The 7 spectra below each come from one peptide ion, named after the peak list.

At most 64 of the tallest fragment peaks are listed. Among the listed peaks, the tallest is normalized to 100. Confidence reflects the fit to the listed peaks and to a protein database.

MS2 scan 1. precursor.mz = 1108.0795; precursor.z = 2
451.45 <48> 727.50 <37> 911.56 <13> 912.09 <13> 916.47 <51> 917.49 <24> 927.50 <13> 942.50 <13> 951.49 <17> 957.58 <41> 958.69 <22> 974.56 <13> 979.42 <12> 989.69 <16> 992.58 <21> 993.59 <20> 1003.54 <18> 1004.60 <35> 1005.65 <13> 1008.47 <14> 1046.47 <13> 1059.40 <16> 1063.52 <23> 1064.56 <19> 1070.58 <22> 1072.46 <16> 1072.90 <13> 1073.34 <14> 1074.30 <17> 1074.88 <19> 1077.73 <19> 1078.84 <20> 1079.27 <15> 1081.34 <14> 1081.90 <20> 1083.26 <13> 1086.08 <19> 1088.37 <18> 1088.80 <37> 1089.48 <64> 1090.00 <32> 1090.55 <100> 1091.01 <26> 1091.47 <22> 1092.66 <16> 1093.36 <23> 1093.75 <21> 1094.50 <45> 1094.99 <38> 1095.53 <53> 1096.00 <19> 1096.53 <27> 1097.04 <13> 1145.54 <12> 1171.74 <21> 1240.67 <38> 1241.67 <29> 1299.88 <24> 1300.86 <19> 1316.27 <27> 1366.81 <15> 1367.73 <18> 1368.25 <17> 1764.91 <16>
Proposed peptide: [+42.0106]-MELSDANLQTLTEYLK[+304.2054]
P(correct): 90%
Lower-ranked matches: none
PTMs: acetylation on the N-terminus and an iTRAQ 8-plex tag on K16; Share of listed intensity explained: 26%; From protein: Exportin-2 (Cse1l, A0ABK0L107)
Peak annotations: 451.45 [y1], 727.50 [y3], 916.47 [b8], 917.49 [b8 13C], 957.58 [y5], 958.69 [y5 13C], 1070.58 [y6], 1145.54 [b10], 1171.74 [y7], 1240.67 [b11-H2O], 1241.67 [b11-H2O 13C], 1299.88 [y8], 1300.86 [y8 13C], 1764.91 [b15]

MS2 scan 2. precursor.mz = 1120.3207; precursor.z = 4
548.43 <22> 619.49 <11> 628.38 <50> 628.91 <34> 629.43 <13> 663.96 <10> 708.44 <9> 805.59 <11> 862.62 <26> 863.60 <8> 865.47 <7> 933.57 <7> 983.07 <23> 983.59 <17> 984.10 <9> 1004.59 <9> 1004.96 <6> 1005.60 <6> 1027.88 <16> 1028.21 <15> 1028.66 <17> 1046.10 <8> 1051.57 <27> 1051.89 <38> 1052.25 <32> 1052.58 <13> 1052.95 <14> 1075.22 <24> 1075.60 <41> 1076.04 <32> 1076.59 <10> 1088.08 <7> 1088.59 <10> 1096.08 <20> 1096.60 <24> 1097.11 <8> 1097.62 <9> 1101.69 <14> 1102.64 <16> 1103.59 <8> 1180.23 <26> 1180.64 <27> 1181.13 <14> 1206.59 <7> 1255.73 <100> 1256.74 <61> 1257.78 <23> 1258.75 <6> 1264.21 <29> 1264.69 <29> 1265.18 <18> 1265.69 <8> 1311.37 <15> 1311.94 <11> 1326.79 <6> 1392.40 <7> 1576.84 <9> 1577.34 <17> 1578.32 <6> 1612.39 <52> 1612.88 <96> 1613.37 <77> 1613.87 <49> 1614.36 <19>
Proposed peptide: [+304.2054]-AEPEK[+304.2054]SEGAAEEQPEPAPAPEQEAAAPGPAAGGEAPK[+304.2054]
P(correct): 90%
Lower-ranked matches: none
PTMs: an iTRAQ 8-plex tag on the N-terminus, an iTRAQ 8-plex tag on K5 and an iTRAQ 8-plex tag on K37; Share of listed intensity explained: 35%; From protein: Brain acid soluble protein 1 (Basp1, Q05175)
Peak annotations: 548.43 [y2], 619.49 [y3], 628.38 [y11^2], 663.96 [y12^2], 805.59 [y5], 862.62 [y6], 933.57 [y7], 983.07 [b13^2], 1004.59 [y8], 1096.08 [y21^2 or b15^2], 1101.69 [y9], 1180.23 [b17^2], 1255.73 [y11], 1256.74 [y11 13C], 1264.21 [b19^2], 1326.79 [y12], 1576.84 [b25^2], 1612.39 [b26^2]

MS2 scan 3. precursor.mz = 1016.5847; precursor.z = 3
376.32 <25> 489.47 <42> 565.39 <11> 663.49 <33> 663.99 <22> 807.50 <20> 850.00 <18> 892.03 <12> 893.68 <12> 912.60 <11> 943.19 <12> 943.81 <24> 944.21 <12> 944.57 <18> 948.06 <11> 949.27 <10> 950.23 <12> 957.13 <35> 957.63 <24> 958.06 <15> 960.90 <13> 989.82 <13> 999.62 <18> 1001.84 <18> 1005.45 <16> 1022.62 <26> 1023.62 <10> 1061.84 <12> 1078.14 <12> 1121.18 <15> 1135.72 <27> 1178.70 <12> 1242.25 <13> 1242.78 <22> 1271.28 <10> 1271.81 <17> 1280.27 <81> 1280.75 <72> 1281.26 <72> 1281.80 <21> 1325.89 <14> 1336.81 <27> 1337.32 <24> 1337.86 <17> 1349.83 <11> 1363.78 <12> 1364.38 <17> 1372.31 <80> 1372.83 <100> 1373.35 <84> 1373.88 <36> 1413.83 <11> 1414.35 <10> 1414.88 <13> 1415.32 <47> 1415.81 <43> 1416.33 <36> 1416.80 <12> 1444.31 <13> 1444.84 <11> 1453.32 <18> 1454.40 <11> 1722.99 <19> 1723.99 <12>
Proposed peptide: [+304.2054]-ALPGHLK[+304.2054]PFETLLSQNQGGK[+304.2054]
P(correct): 90%
Lower-ranked matches: none
PTMs: an iTRAQ 8-plex tag on the N-terminus, an iTRAQ 8-plex tag on K7 and an iTRAQ 8-plex tag on K20; Share of listed intensity explained: 30%; From protein: Glutathione S-transferase P (Gstp1, P04906)
Peak annotations: 376.32 [b1], 489.47 [b2], 565.39 [y3], 663.49 [b7^2], 807.50 [y5], 850.00 [b10^2], 893.68 [b6], 957.13 [b12^2], 1022.62 [y7], 1023.62 [y7 13C], 1078.14 [y14^2], 1121.18 [b15^2], 1135.72 [y8], 1242.25 [b17^2], 1280.27 [y18^2], 1325.89 [b7], 1336.81 [y19^2], 1349.83 [y10], 1722.99 [y13], 1723.99 [y13 13C]

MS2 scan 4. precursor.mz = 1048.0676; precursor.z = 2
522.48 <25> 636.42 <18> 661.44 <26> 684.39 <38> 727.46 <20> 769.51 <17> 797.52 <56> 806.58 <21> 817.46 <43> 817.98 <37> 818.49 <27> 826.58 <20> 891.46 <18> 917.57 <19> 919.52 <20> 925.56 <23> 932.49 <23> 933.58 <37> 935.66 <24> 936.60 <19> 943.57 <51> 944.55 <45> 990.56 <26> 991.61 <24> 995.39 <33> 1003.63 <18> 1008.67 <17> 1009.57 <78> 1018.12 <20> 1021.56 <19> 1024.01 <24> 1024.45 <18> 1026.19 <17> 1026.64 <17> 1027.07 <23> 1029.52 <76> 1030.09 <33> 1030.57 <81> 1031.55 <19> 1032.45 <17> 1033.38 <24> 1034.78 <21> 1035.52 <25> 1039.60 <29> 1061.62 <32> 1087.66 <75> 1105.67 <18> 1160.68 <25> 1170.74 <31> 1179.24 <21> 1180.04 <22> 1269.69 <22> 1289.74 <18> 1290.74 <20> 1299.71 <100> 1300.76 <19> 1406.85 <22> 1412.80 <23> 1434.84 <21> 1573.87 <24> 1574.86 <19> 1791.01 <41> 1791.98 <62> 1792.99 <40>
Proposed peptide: [+304.2054]-LQDAEEAVEAVNAK[+304.2054]
P(correct): 99%
Lower-ranked matches: none
PTMs: an iTRAQ 8-plex tag on the N-terminus and an iTRAQ 8-plex tag on K14; Share of listed intensity explained: 17%
Peak annotations: 522.48 [y2], 636.42 [y3], 661.44 [b3], 806.58 [y5], 917.57 [y6-H2O], 935.66 [y6], 990.56 [b6], 1034.78 [y7], 1061.62 [b7], 1105.67 [y8], 1160.68 [b8], 1289.74 [b9], 1434.84 [y11], 1573.87 [b12], 1574.86 [b12 13C]

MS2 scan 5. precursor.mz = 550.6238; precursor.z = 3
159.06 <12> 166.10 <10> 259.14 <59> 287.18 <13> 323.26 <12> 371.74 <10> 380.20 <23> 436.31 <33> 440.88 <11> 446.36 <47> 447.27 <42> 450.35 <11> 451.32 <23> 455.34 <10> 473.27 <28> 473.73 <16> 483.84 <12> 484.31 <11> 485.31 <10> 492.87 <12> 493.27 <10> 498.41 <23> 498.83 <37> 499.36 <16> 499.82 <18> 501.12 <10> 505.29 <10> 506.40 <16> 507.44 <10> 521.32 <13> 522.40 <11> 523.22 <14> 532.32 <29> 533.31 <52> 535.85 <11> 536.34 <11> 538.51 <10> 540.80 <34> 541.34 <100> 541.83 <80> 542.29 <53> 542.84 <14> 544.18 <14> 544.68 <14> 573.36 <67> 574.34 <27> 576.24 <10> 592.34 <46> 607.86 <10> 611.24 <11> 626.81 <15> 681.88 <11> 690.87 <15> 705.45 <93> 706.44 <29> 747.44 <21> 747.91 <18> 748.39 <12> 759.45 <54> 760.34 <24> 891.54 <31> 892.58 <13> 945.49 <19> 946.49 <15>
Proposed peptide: [+304.2054]-TWLWWHNFR
P(correct): 98%
Lower-ranked matches: none
PTMs: an iTRAQ 8-plex tag on the N-terminus; Share of listed intensity explained: 36%
Peak annotations: 159.06 [Imm-W], 287.18 [y4^2], 380.20 [y5^2], 436.31 [y3], 446.36 [b4^2], 473.27 [y6^2], 544.68 [precursor-H2O^3], 573.36 [y4], 592.34 [b2], 607.86 [b6^2], 705.45 [b3], 706.44 [b3 13C], 759.45 [y5], 760.34 [y5 13C], 891.54 [b4], 892.58 [b4 13C], 945.49 [y6]

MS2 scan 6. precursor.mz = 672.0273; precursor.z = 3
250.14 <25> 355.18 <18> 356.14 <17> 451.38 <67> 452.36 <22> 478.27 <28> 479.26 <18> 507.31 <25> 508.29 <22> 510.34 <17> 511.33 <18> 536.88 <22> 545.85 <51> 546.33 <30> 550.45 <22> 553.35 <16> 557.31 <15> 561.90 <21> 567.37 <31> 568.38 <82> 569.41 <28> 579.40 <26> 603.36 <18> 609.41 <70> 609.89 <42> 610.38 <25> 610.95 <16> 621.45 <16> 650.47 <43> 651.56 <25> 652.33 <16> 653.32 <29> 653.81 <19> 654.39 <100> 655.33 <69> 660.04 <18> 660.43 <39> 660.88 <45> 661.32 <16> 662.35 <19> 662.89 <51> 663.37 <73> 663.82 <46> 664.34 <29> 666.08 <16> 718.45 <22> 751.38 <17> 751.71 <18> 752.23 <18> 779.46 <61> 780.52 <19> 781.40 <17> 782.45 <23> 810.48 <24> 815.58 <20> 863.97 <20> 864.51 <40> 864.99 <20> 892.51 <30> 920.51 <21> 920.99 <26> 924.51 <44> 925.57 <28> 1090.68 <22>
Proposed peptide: [+304.2054]-INMFNPTLEAQYIR
P(correct): 99%
Lower-ranked matches: none
PTMs: an iTRAQ 8-plex tag on the N-terminus; Share of listed intensity explained: 36%; From protein: Lactadherin (Mfge8, P70490)
Peak annotations: 451.38 [y3], 452.36 [y3 13C], 545.85 [y9^2], 561.90 [b7^2], 579.40 [y4], 609.41 [b8-H2O^2], 650.47 [y5], 663.37 [b3], 666.08 [precursor-H2O^3], 718.45 [b10^2], 779.46 [y6], 780.52 [y6 13C], 782.45 [b11^2 or a4], 810.48 [b4], 863.97 [b12^2], 892.51 [y7], 920.51 [b13^2], 924.51 [b5], 925.57 [b5 13C], 1090.68 [y9]

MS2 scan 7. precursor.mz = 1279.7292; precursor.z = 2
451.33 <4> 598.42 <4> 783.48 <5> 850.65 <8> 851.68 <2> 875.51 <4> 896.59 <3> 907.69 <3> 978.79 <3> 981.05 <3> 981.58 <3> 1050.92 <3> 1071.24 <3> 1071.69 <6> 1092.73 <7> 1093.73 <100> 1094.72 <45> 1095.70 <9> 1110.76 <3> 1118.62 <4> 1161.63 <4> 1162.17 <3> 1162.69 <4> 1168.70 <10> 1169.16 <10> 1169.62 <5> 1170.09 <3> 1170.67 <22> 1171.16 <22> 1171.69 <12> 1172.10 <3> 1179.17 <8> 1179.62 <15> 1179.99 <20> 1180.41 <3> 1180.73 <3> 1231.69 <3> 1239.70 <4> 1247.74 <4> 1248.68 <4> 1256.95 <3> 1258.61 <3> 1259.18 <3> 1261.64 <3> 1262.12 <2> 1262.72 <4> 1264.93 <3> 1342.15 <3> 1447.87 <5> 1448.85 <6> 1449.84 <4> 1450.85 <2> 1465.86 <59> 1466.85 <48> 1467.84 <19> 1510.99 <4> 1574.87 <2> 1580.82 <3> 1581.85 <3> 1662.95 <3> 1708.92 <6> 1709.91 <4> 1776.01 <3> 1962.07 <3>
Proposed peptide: [+304.2054]-LK[+304.2054]GADPEETILNAFK[+304.2054]
P(correct): 99%
Lower-ranked matches: none
PTMs: an iTRAQ 8-plex tag on the N-terminus, an iTRAQ 8-plex tag on K2 and an iTRAQ 8-plex tag on K15; Share of listed intensity explained: 57%; From protein: Myosin regulatory light chain 2, ventricular/cardiac muscle isoform (Myl2, P08733)
Peak annotations: 451.33 [y1], 598.42 [y2], 783.48 [y4], 850.65 [b2], 851.68 [b2 13C], 896.59 [y5], 907.69 [b3], 978.79 [b4], 1071.24 [y14^2], 1092.73 [y7-H2O], 1093.73 [b5], 1094.72 [b5 13C], 1110.76 [y7], 1239.70 [y8], 1447.87 [y10-H2O], 1465.86 [y10], 1466.85 [y10 13C], 1580.82 [y11], 1581.85 [y11 13C], 1662.95 [b10], 1708.92 [y13], 1709.91 [y13 13C], 1776.01 [b11]

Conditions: Species: Rattus norvegicus. Affinity purification of Flag-tagged MEF2A from primary neonatal rat cardiomyocytes was used to define the MEF2A interactome. Experimental condition: strain: Sprague Dawley; material: primary neonatal cardiomyocytes; treatment: anti-Flag immunoprecipitation; medium: DMEM/F12 with 10% fetal bovine serum; mixed conditions: 3 Flag-MEF2A transfected and 3 non-transfected control IPs. Peptides were generated by digestion with trypsin. Run on Orbitrap Fusion, fragmented with CID. Fragment tolerance: 0.5 m/z.